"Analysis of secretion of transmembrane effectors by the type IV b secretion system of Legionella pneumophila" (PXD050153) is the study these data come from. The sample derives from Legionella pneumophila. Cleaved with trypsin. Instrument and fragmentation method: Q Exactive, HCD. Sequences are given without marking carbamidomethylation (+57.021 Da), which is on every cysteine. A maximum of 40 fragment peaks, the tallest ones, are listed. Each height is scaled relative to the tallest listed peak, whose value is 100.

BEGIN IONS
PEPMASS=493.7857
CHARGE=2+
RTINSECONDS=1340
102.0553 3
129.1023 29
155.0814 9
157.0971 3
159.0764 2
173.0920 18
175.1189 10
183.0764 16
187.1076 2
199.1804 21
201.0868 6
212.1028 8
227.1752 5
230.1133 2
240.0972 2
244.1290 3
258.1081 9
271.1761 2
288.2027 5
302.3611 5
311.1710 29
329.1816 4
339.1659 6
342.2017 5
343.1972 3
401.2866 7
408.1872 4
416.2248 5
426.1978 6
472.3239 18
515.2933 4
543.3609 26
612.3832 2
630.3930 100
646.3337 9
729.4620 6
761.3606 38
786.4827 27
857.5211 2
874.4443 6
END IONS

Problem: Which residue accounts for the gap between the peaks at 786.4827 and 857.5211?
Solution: Delta = 71.0384; match: alanine (A) (residue mass 71.0371).

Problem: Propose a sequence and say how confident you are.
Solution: EAGVSAALIR (0.99)

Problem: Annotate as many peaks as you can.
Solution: y1 at 175.1189, y2 at 288.2027, y3 at 401.2866, y4 at 472.3239, y5 at 543.3609, y6 at 630.3930, y7 at 729.4620, y8 at 786.4827, y9 at 857.5211, b2 at 201.0868, b3 at 258.1081, y2-NH3 at 271.1761, y6-H2O at 612.3832, b2-H2O at 183.0764, b3-H2O at 240.0972, b4-H2O at 339.1659, b5-H2O at 426.1978, a1 at 102.0553, a2 at 173.0920, a3 at 230.1133, int. GV-CO at 129.1023, int. GV at 157.0971, int. SA at 159.0764, int. VS at 187.1076, int. LI-CO at 199.1804, int. LI at 227.1752, int. GVS at 244.1290, int. VSAA at 329.1816, int. SAAL at 343.1972

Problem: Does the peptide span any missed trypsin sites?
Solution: There are none.

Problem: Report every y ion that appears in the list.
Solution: y1, y2, y3, y4, y5, y6, y7, y8 and y9.

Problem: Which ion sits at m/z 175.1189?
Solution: m/z 175.1189 = y1; the last residue (R), charge 1+.

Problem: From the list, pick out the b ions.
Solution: b2 and b3.